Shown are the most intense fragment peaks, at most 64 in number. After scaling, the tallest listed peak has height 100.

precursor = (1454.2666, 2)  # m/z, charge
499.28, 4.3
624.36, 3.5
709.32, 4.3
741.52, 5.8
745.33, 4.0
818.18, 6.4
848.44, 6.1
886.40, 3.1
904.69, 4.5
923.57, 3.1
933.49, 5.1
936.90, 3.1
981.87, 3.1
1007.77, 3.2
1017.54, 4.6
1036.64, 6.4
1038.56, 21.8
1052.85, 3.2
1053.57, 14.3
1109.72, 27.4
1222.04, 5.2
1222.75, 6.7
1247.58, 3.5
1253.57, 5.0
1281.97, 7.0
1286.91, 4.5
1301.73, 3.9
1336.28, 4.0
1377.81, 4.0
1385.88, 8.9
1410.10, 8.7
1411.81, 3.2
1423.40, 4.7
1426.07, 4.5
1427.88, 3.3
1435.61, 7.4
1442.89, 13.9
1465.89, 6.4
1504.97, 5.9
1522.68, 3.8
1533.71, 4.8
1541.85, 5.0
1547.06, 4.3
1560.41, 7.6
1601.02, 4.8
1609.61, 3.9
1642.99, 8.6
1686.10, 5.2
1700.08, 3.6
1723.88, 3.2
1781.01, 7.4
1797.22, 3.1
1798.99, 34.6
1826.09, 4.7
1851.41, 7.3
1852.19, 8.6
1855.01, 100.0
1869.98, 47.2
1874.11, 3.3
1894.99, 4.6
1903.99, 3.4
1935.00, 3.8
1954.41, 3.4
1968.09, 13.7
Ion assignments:
- a6, 499.28
- y6, 741.52
- b11-17, 1036.64
- y9, 1038.56
- b11, 1053.57
- y10, 1109.72
- y11, 1222.75
- y12, 1385.88
- y13, 1442.89
- b15, 1465.89
- b16-18, 1504.97
- y14, 1541.85
- y15, 1642.99
- b17, 1686.10
- b18-18, 1781.01
- b18, 1798.99
- y17, 1855.01
- b19, 1869.98
- y18, 1968.09
Peptide: VIDAGASVINLPDTVGYLAPAEYGNIFK
Probability: 90%
Modifications: none
Formula: C134H207N31O41
Theoretical neutral mass: 2906.5066 Da
Error: +4.2 ppm
Matched intensity: 63%
Cleavages seen: 10 of 27
Measured neutral mass: 2906.519 Da

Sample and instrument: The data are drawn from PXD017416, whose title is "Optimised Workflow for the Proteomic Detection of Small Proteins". Taxon: Bacillus subtilis subsp. subtilis str. 168. Experimental condition: strain: 168 trp+; material: cells (intracellular proteins); extract: Lys-C digest; method: LTQ Orbitrap Elite, CID. Note that fragmentation was by CID. Low-resolution MS/MS; allow 0.5 m/z on fragment masses.